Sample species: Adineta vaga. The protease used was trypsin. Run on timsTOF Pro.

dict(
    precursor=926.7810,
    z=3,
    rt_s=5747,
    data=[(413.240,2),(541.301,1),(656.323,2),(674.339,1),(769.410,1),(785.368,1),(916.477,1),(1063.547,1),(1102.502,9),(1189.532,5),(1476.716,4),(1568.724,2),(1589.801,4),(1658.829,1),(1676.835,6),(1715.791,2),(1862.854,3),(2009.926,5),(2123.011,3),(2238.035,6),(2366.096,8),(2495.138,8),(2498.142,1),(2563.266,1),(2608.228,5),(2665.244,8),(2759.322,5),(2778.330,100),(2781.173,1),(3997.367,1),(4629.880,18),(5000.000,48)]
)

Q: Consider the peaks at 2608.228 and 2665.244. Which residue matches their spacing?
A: Here the gap is 57.016, a match for glycine (G) with its residue mass of 57.021.

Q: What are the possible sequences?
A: IGLEQDLFFFHELSPGSC(cam)FFYPK
Confidence in the match: confident, 99%

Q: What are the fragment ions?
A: [(1102.50, "y(9)"), (1189.53, "y(10)"), (1568.72, "y(13)"), (1715.79, "y(14)"), (1862.85, "y(15)"), (2009.93, "y(16)"), (2123.01, "y(17)"), (2238.04, "y(18)"), (2366.10, "y(19)"), (2495.14, "y(20)"), (2608.23, "y(21)"), (2665.24, "y(22)"), (413.24, "b(4)"), (541.30, "b(5)"), (656.32, "b(6)"), (769.41, "b(7)"), (916.48, "b(8)"), (1063.55, "b(9)"), (674.34, "b(11)++"), (1476.72, "b(12)"), (1589.80, "b(13)"), (1676.84, "b(14)"), (1658.83, "b(14)-H2O"), (2778.33, "prec")]

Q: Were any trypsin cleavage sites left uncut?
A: Missed sites: 0.

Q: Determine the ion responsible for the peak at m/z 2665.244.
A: mz=2665.244; ion=y(22); description=the last 22 residues (GLEQDLFFFHELSPGSCFFYPK), charge 1+

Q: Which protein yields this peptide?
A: threonine--tRNA ligase (XAT740_LOCUS24591, A0A814XQF4, Adineta ricciae), residues 936 to 958 (shared; other genes: 2).

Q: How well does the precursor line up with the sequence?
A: Referenced to the computed m/z of 926.7806, the error is +0.4 ppm.